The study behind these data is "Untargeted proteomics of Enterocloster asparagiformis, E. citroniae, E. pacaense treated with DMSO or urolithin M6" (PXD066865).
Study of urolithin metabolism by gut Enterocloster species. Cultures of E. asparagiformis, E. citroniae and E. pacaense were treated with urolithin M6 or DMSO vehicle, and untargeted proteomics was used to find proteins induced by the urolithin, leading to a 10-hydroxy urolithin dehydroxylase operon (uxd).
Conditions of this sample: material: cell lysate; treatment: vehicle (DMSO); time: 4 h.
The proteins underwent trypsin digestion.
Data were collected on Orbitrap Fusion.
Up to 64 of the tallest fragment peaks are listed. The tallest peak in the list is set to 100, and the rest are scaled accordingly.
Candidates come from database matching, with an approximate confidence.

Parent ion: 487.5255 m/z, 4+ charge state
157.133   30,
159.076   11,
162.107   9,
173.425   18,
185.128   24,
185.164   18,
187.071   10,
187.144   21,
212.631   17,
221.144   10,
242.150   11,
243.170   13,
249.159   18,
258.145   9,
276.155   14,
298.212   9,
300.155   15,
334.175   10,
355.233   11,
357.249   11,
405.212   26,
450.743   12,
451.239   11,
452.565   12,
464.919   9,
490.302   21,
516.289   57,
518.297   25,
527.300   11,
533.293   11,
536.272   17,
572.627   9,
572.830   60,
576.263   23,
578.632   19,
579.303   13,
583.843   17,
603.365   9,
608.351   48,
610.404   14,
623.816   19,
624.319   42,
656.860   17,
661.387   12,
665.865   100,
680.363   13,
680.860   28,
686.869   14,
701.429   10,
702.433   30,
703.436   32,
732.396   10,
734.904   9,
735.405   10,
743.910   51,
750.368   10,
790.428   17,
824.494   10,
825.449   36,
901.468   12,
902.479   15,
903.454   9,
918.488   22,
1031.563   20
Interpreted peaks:
* 276.155 = y2
* 533.293 = y4
* 661.387 = y5
* 790.428 = y6
* 918.488 = y7
* 1031.563 = y8
* 516.289 = y8^2
* 572.830 = y9^2
* 608.351 = y10^2
* 665.865 = y11^2
* 743.910 = y13^2
* 185.128 = b2
* 298.212 = b3
* 518.297 = b5
* 732.396 = b7
* 258.145 = y2-H2O
* 901.468 = y7-NH3
* 450.743 = y7-H2O^2
* 451.239 = y7-NH3^2
* 656.860 = y11-H2O^2
* 734.904 = y13-H2O^2
* 157.133 = a2
* 490.302 = a5
* 159.076 = internal-DA-CO
* 187.071 = internal-DA
* 242.150 = internal-IQ
* 300.155 = internal-DAL
* 334.175 = internal-LYG
* 355.233 = internal-LIQ
* 405.212 = internal-ALYG
* 735.405 = y13-H2O^2 iso1
Possible sequences: {"IALYGVDALIQEKKEEK": "99%"}
Monoisotopic mass: 1946.0724 Da
Precursor mass error: +0.2 ppm
Matched intensity: 56%